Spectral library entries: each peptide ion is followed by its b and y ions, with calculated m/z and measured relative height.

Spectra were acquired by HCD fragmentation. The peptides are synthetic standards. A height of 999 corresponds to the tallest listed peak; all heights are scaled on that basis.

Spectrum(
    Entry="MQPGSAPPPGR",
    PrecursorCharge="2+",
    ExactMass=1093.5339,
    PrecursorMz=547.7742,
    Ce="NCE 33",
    msms=[(175.119, 50, "y1+"), (260.106, 260, "b2+"), (262.153, 50, "y5++"), (418.225, 370, "y9++"), (426.246, 70, "y4+"), (523.299, 569, "y5+"), (594.336, 70, "y6+"), (681.368, 80, "y7+"), (738.389, 120, "y8+"), (835.442, 999, "y9+")]
)

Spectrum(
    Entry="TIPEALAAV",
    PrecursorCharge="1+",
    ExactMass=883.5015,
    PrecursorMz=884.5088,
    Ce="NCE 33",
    msms=[(189.123, 210, "y2+"), (215.139, 298, "b2+"), (260.160, 140, "y3+"), (312.192, 88, "b3+"), (373.245, 123, "y4+"), (441.234, 88, "b4+"), (444.282, 70, "y5+"), (512.271, 666, "b5+"), (625.356, 158, "b6+"), (670.377, 999, "y7+"), (696.393, 123, "b7+")]
)

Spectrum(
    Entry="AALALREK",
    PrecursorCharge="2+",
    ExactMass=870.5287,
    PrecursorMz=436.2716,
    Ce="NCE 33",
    msms=[(143.081, 170, "b2+"), (147.113, 40, "y1+"), (256.166, 130, "b3+"), (308.692, 70, "y5++"), (327.203, 20, "b4+"), (365.235, 260, "y6++"), (400.753, 110, "y7++"), (432.257, 80, "y3+"), (545.341, 380, "y4+"), (596.388, 20, "b6+"), (616.378, 999, "y5+"), (725.430, 10, "b7+"), (729.462, 549, "y6+"), (800.499, 100, "y7+")]
)

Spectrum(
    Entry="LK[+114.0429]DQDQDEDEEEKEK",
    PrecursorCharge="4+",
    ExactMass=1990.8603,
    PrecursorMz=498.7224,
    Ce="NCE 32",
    msms=[(147.113, 220, "y1+"), (178.618, 20, "b2++"), (202.629, 20, "y3++"), (236.132, 50, "b3++"), (267.150, 40, "y4++"), (276.155, 220, "y2+"), (300.161, 40, "b4++"), (331.671, 40, "y5++"), (356.229, 220, "b2+"), (357.674, 330, "b5++"), (396.193, 150, "y6++"), (404.250, 260, "y3+"), (453.706, 430, "y7++"), (471.256, 200, "b3+"), (518.227, 370, "y8++"), (533.293, 290, "y4+"), (575.741, 999, "y9++"), (599.315, 200, "b4+"), (601.252, 80, "b9++"), (615.926, 30, "b14+++"), (626.933, 60, "y14+++"), (639.770, 100, "y10++"), (662.336, 370, "y5+"), (697.284, 200, "y11++"), (714.342, 240, "b5+"), (761.313, 30, "y12++"), (791.378, 300, "y6+"), (818.826, 60, "y13++"), (906.405, 410, "y7+"), (1035.448, 80, "y8+"), (1150.475, 80, "y9+")]
)

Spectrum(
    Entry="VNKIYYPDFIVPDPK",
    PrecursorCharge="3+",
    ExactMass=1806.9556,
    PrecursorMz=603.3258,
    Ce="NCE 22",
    msms=[(147.113, 120, "y1+"), (244.166, 699, "y2+"), (278.160, 40, "y5++"), (334.703, 40, "y6++"), (342.214, 70, "b3+"), (359.193, 20, "y3+"), (391.216, 30, "b6++"), (408.237, 130, "y7++"), (439.742, 70, "b7++"), (455.298, 60, "b4+"), (456.245, 759, "y4+"), (497.256, 180, "b8++"), (514.277, 689, "y9++"), (555.314, 979, "y5+"), (570.790, 340, "b9++"), (595.808, 70, "y10++"), (618.361, 220, "b5+"), (627.332, 240, "b10++"), (668.398, 659, "y6+"), (676.866, 80, "b11++"), (733.882, 20, "y12++"), (781.424, 999, "b6+"), (815.466, 300, "y7+"), (831.432, 100, "b14++"), (930.493, 190, "y8+"), (993.504, 539, "b8+"), (1027.546, 160, "y9+"), (1140.572, 400, "b9+"), (1253.656, 110, "b10+")]
)